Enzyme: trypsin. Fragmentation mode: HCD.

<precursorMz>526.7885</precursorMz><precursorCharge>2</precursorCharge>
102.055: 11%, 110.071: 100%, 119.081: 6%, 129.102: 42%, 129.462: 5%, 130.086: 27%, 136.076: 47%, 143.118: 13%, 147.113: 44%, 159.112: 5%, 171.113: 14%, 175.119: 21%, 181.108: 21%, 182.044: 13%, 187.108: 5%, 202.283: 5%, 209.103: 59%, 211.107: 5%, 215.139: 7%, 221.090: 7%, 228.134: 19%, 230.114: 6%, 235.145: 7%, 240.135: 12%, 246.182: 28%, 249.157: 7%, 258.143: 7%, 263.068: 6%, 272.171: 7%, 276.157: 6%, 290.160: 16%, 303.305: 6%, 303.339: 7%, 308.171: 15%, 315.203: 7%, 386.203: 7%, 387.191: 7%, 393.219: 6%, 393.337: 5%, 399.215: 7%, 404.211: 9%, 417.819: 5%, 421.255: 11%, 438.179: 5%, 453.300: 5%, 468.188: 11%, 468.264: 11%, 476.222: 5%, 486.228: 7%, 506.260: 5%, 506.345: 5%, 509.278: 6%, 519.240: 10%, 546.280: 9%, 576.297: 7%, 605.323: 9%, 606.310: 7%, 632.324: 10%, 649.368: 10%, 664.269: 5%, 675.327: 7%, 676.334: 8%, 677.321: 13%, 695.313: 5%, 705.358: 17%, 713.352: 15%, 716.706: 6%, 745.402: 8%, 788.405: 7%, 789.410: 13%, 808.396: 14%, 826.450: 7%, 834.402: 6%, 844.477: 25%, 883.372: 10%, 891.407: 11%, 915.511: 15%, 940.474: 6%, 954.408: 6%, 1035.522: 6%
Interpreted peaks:
y1 +K	147.11
y2 +E	276.16
y5 +NLE	632.32
y6 +I	745.40
b2 +AV	171.11
b3 +H	308.17
b4 +I	421.26
y1-H2O	129.10
y1-NH3	130.09
y2-H2O	258.14
y3-H2O	387.19
b3-H2O	290.16
a2	143.12
imm E	102.06
imm H	110.07
First choice: AVHINLEEK [0.98]
PTMs: none | Chemical formula: C46H77N13O15 | Monoisotopic mass: 1051.5662 Da | Precursor error: -3.6 ppm | Intensity explained: 33% | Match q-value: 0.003 | From protein: Pleckstrin homology domain-containing family N member 1 (PLEKHN1, Q494U1) | Position in protein: 270-278 | Order not shown by the fragments: A1-V2, N5-E7